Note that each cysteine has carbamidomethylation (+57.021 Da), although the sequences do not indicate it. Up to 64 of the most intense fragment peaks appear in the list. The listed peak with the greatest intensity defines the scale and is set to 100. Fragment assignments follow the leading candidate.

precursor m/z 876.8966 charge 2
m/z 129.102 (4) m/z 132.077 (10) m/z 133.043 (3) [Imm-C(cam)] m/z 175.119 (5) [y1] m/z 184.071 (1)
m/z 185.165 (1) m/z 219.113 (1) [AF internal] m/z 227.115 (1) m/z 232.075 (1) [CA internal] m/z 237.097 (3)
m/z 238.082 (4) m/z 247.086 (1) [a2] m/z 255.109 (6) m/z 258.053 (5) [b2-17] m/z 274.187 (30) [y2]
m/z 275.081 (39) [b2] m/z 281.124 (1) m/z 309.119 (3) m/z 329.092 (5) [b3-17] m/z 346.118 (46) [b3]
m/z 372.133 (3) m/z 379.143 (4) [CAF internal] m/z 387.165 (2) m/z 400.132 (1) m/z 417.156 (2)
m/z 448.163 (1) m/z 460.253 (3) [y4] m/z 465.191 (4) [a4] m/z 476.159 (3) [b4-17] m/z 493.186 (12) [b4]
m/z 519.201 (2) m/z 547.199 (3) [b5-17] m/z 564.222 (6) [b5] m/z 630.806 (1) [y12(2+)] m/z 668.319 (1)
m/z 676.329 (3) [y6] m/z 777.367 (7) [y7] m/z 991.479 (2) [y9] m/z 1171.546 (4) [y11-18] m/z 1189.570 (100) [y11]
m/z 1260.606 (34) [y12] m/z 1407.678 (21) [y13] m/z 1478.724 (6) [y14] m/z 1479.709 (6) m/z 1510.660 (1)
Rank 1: NCAFAPTDVTSEADVR [confident]
Chemical formula: C72H113N21O28S | Mass error: +0.1 ppm | Matched intensity: 87% | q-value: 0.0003 | Source protein: 3-hydroxyacyl-CoA dehydrogenase type-2 (NEMVEDRAFT_v1g163220, A7RVM2) | Protein positions: 56-71 | Protein's organism: Nematostella vectensis

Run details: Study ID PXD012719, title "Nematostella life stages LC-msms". The biological source of the sample is Nematostella vectensis. The protease here was trypsin. MS used: Q Exactive. Charge deconvolution was applied to those fragments whose charge was readable.